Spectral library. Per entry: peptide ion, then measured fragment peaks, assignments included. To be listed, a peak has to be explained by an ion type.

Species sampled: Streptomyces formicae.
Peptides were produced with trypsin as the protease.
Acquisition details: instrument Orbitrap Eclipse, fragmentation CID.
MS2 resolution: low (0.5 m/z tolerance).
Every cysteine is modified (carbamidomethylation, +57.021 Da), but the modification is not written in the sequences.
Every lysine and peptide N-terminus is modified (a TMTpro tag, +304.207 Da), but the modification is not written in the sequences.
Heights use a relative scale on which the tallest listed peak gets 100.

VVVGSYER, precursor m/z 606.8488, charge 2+
175.08 (rel. int. 7) y1
376.25 (rel. int. 21) a1
404.28 (rel. int. 72) b1
450.20 (rel. int. 11) y3-NH3
503.35 (rel. int. 54) b2
536.33 (rel. int. 8) y4-H2O
584.25 (rel. int. 28) b3-H2O
594.31 (rel. int. 10) y5-NH3
597.78 (rel. int. 100) precursor-H2O 2+
710.33 (rel. int. 33) y6
728.43 (rel. int. 13) b5-H2O
746.46 (rel. int. 20) b5
809.40 (rel. int. 86) y7
810.40 (rel. int. 8) y7 M+1
909.50 (rel. int. 23) b6
1038.55 (rel. int. 71) b7
1039.60 (rel. int. 12) b7 M+1
Match probability: 99%